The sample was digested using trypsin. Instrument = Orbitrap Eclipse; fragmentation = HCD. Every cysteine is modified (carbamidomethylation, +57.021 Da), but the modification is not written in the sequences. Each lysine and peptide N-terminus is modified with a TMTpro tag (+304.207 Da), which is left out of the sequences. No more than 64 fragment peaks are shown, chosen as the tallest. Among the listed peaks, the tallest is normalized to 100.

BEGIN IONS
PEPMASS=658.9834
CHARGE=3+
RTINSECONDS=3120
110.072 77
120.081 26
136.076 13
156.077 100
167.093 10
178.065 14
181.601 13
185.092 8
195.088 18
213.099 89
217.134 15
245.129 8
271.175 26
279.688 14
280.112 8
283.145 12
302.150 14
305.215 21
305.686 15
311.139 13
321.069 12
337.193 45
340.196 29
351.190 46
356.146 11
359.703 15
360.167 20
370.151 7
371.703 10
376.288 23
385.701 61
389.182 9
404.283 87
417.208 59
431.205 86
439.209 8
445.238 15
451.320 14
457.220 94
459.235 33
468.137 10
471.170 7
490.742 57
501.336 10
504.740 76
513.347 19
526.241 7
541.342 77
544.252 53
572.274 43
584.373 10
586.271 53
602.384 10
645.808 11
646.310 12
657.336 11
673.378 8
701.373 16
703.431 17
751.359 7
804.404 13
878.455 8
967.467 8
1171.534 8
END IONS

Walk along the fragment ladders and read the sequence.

The precursor at m/z 658.9834, charge 3+, has a neutral mass of 1973.928 Da.

y ladder (C-terminus first), start = water + proton (19.018):
y1 156.077: +137.059 = H
y2 213.099: +57.022 = G
y3 360.167: +147.068 = F
y4 457.220: +97.053 = P
y5 544.252: +87.032 = S
y6 657.336: +113.084 = L/I
y7 804.404: +147.068 = F
y8 967.467: +163.063 = Y
Between the last y ion and the whole peptide (MH+): 1007.47 = a gap (residues unknown)

The b ions, taken from the N-terminus, build up from a proton (1.007):
b1 404.283: +403.276 = V with the terminal +304.21
b2 541.342: +137.059 = H
b3 701.373: +160.031 = C(+57.02)
b ion 1171.534: +470.161 = a gap (residues unknown)

Between the cleavages of b 701.373 and y 967.467, by the precursor mass: 307.10 = a gap that may be C(+57.02) + F (this step gives no order)

What the steps support is VHC<307.10>YFLSPFGH; they leave the rest open. Read L as L or I.

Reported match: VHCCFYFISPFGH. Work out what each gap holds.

- C[Carbamidomethyl]F: calculated 307.099, observed 307.10
Whole peptide: calculated 1973.924 Da, measured 1973.928.

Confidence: 99%
Ions assigned: 110.072: H immonium | 120.081: F immonium | 136.076: Y immonium | 156.077: y1 | 185.092: int(SP) | 195.088: y2-H2O | 213.099: y2 | 217.134: int(PF-CO) | 245.129: int(PF) | 271.175: b2^2+ | 283.145: int(FY-CO) | 302.150: int(PFG) | 305.215: tag ion | 311.139: int(FY) | 321.069: int(CC) | 351.190: b3^2+ | 360.167: y3 | 376.288: a1 | 389.182: int(SPFG) | 404.283: b1 | 431.205: b4^2+ | 439.209: y4-H2O | 457.220: y4 | 468.137: int(CCF) | 471.170: int(CFY) | 504.740: b5^2+ | 513.347: a2 | 526.241: y5-H2O | 541.342: b2 | 544.252: y5 | 586.271: b6^2+ | 657.336: y6 | 673.378: a3 | 701.373: b3 | 804.404: y7 | 967.467: y8 | 1171.534: b6